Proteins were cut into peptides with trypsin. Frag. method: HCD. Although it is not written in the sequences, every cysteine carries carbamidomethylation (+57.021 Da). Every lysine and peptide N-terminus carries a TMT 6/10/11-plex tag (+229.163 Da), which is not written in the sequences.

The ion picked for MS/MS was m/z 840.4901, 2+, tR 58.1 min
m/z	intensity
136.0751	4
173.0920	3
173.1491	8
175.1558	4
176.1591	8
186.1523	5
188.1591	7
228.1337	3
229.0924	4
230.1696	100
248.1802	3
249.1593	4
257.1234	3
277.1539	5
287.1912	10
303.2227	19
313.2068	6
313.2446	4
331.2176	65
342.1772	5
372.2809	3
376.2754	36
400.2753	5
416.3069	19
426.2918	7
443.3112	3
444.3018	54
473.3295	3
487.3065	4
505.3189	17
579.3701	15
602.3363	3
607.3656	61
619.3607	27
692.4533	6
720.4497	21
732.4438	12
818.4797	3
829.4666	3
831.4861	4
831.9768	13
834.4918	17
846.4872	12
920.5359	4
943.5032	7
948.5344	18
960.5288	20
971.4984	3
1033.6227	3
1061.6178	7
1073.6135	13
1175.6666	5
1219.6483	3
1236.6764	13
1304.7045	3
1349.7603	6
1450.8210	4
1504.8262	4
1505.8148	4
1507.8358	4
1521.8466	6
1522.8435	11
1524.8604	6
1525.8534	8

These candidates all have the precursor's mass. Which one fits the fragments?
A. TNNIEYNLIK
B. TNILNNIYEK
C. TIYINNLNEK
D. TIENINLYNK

Selected: C, TIYINNLNEK. The b and y ion matches total 4 for A, 6 for B, 18 for C and 6 for D.

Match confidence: almost certain, 99%
Peak annotations: 136.0751 -> imm. Y, 228.1337 -> int. IN, 229.0924 -> int. NN, 230.1696 -> cleaved tag, 249.1593 -> int. IY-CO, 277.1539 -> int. IY, 303.2227 -> a(1), 331.2176 -> b(1), 342.1772 -> int. INN, 376.2754 -> y(1), 416.3069 -> a(2), 426.2918 -> b(2)-H2O, 444.3018 -> b(2), 487.3065 -> y(2)-H2O, 505.3189 -> y(2), 579.3701 -> a(3), 602.3363 -> y(3)-NH3, 607.3656 -> b(3), 619.3607 -> y(3), 692.4533 -> a(4), 720.4497 -> b(4), 732.4438 -> y(4), 829.4666 -> y(5)-NH3, 831.4861 -> p-H2O 2+, 831.9768 -> p-NH3 2+, 834.4918 -> b(5), 846.4872 -> y(5), 920.5359 -> a(6), 943.5032 -> y(6)-NH3, 948.5344 -> b(6), 960.5288 -> y(6), 1033.6227 -> a(7), 1061.6178 -> b(7), 1073.6135 -> y(7), 1175.6666 -> b(8), 1219.6483 -> y(8)-NH3, 1236.6764 -> y(8), 1304.7045 -> b(9), 1349.7603 -> y(9)